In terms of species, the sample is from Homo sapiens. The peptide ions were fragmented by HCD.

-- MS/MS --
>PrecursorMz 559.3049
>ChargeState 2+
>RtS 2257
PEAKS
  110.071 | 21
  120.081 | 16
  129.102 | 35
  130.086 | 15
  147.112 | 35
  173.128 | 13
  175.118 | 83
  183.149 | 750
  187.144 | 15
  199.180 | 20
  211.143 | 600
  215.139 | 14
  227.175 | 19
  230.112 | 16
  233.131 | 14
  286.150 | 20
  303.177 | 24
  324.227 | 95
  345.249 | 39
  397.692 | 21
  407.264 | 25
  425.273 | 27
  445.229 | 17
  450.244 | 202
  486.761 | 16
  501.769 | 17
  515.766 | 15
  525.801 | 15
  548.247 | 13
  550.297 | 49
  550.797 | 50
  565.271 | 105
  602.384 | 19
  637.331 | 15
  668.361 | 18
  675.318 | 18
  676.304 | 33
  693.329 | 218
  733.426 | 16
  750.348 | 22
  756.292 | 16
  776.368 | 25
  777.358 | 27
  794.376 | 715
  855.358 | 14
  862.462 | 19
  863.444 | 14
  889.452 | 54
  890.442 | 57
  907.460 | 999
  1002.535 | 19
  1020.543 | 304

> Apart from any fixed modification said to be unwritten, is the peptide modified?
No, there is none to report.

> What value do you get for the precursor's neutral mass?
1116.595 Da, where the mass equals 2 times (m/z − 1.00728).

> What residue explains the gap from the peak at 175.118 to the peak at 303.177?
The step is 128.059; glutamine (Q) has residue mass 128.059 and matches it.

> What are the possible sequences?
PLLTQDFQR
Assignment confidence: 99%

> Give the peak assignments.
120.081 (immonium F); 175.118 (y1); 183.149 (a2); 187.144 (int(LT-CO)); 199.180 (int(LL-CO)); 211.143 (b2); 215.139 (int(LT)); 227.175 (int(LL)); 230.112 (int(TQ)); 286.150 (y2-NH3); 303.177 (y2); 324.227 (b3); 397.692 (y6^2+); 407.264 (b4-H2O); 425.273 (b4); 445.229 (y7-H2O^2+); 450.244 (y3); 501.769 (y8-H2O^2+); 548.247 (y4-NH3); 550.297 (parent-H2O^2+); 550.797 (parent-H2O^2+ isotope); 565.271 (y4); 668.361 (b6); 675.318 (y5-H2O); 676.304 (y5-NH3); 693.329 (y5); 776.368 (y6-H2O); 794.376 (y6); 889.452 (y7-H2O); 890.442 (y7-NH3); 907.460 (y7); 1002.535 (y8-H2O); 1020.543 (y8)

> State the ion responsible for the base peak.
You are looking at y7 at m/z 907.460, which corresponds to the last 7 residues (LTQDFQR), charge 1+.